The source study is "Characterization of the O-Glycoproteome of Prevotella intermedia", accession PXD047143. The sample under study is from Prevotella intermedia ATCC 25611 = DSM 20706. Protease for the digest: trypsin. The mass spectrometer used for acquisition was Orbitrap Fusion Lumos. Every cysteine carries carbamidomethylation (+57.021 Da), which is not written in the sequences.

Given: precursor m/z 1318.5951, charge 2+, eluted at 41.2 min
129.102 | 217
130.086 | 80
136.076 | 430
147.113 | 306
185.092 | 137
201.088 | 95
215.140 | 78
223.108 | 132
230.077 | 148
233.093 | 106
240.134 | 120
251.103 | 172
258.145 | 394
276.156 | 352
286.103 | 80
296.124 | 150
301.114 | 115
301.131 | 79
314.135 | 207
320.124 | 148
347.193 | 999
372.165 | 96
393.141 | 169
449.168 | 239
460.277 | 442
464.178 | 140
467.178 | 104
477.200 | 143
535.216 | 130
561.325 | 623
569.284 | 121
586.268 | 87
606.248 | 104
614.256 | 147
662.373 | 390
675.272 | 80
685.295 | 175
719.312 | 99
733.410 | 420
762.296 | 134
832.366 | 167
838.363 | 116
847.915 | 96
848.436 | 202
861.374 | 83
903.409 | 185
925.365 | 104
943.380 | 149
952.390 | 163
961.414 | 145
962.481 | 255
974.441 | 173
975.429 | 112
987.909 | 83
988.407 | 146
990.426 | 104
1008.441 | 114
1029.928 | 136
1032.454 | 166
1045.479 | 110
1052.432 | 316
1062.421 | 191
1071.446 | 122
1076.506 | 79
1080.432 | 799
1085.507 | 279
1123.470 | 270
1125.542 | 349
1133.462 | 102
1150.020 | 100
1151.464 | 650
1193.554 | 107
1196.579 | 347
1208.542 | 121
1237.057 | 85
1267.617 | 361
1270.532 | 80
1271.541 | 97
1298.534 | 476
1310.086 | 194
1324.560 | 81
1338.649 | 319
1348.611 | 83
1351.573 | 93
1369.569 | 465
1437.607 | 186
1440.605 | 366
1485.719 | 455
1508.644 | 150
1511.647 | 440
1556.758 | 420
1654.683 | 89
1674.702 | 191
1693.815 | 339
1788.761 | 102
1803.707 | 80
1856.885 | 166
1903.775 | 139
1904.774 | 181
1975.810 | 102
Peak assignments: no assignments
Possible peptides: no reliable match
Neutral mass: 2635.176 Da